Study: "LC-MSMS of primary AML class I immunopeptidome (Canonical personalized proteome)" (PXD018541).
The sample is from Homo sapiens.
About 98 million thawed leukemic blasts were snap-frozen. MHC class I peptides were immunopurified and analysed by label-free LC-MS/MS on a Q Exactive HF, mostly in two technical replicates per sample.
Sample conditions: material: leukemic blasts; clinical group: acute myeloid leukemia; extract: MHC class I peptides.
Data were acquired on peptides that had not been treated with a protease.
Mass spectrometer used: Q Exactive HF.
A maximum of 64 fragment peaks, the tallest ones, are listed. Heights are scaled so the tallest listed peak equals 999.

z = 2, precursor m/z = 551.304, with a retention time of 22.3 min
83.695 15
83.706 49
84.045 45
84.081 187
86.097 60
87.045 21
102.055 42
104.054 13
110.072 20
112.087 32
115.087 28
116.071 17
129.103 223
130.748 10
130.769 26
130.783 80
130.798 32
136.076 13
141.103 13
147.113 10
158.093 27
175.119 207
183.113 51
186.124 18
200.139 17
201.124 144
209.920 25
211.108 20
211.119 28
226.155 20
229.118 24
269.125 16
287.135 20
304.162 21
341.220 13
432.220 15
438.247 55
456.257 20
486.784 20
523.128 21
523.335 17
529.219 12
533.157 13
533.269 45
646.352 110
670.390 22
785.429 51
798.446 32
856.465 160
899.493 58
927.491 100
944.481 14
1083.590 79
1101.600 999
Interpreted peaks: imm(E-H2O) at 84.045; imm(L/I) at 86.097; a1 at 102.055; imm(R-NH3) at 112.087; y1-NH3 at 158.093; y1 at 175.119; a2 at 201.124; b2-H2O at 211.108; b2 at 229.118; y2-NH3 at 287.135; y2 at 304.162; y3 at 432.220; b4-H2O at 438.247; b4 at 456.257; y8^2+ at 486.784; y4 at 533.269; y5 at 646.352; b6 at 670.390; y6-NH3 at 785.429; b7 at 798.446; y7-NH3 at 856.465; a8 at 899.493; b8 at 927.491; precursor at 1101.600
What it could be:
1. EVARLTQER	firm
Elemental formula: C45H80N16O16; Theoretical neutral mass: 1100.5938 Da; Share of listed intensity explained: 68%; Bond coverage: 7 of 8; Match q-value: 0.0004; Protein: Nuclear mitotic apparatus protein 1 (NUMA1, Q14980); Protein's organism: Homo sapiens; Order not shown by the fragments: A3-R4